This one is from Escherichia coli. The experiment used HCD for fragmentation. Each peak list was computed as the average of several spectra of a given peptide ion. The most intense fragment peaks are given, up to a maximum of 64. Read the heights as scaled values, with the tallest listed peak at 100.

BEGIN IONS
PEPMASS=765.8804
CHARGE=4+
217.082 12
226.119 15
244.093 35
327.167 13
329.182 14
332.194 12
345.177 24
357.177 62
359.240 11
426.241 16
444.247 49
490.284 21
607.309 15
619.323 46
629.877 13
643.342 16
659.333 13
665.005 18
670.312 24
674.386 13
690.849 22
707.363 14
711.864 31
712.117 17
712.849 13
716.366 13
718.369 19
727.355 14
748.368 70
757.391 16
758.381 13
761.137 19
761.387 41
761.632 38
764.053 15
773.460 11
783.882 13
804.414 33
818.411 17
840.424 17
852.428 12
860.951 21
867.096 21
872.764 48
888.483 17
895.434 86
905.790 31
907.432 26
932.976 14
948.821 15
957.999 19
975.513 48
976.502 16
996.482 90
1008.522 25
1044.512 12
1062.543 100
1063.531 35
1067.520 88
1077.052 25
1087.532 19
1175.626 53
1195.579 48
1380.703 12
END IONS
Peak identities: y3 +IAR 359.240; y4 +M 490.284; y5 +E 619.323; y6 +E 748.368; y7 +F 895.434; y8 +T 996.482; y9 +A 1067.520; y10 +Q 1195.579; y24 3+ 948.821; y24 4+ 711.864; b2 +TD 217.082; b3 +K 345.177; b4 +V 444.247; b5 +Y 607.309; b7 +YH 907.432; b11 2+ 670.312; b14 2+ +IGG 783.882; b15 2+ +I 840.424; b3-H2O 327.167; precursor-NH3 4+ 761.632; y24 4+ isotope 712.117
Best match: TDKVYYHHTGHIGGIK(cm)QATFEEMIAR (99%)
Modifications: carboxymethylation on K16; Elemental formula: C136H206N38O41S; Monoisotopic mass: 3059.4923 Da; Explained intensity: 43%; Cleavages seen: 16 of 25; Taxon: Escherichia coli; Order not shown by the fragments: T1-D2, Y6-H7, H8-H11, I12-G14, I24-R26